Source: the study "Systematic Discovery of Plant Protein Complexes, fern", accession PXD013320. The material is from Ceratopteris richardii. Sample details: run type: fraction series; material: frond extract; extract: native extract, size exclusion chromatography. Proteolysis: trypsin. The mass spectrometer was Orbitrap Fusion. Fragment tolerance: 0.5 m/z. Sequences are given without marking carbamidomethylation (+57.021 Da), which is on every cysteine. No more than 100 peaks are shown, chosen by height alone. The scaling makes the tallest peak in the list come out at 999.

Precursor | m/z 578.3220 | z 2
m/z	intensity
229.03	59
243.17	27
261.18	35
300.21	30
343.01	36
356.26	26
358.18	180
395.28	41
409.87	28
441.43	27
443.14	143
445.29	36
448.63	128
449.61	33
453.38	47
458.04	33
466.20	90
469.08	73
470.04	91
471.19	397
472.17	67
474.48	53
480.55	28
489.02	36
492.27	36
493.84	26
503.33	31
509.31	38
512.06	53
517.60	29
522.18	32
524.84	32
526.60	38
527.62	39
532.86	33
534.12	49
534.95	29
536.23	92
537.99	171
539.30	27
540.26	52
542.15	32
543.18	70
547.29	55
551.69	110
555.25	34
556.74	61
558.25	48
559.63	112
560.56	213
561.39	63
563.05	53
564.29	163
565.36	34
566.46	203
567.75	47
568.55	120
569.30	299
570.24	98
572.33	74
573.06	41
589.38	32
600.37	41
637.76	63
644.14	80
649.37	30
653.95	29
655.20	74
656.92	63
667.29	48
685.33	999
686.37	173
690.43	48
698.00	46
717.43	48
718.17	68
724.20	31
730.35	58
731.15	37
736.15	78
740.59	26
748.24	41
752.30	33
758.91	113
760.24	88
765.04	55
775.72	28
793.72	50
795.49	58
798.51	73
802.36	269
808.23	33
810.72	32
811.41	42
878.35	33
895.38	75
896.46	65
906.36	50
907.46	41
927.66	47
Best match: LDEIPVSNIR
P(correct): 0.99
Mods: none | Precursor error: -0.1 ppm | Intensity explained: 30% | Bonds covered: 3 of 9 | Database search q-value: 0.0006 | Source protein: Carboxymethylenebutenolidase homolog (KP509_22G002600, A0A8T2S4T1) | Organism: Ceratopteris richardii | Observed mass: 1154.629 Da | Order taken from the database: L1-D2, P5-R10
Peak annotations: [(229.03, "b2"), (358.18, "b3"), (443.14, "a4"), (471.19, "b4"), (569.30, "parent-H2O^2"), (649.37, "b6-H2O"), (685.33, "y6"), (686.37, "y6+i"), (798.51, "y7")]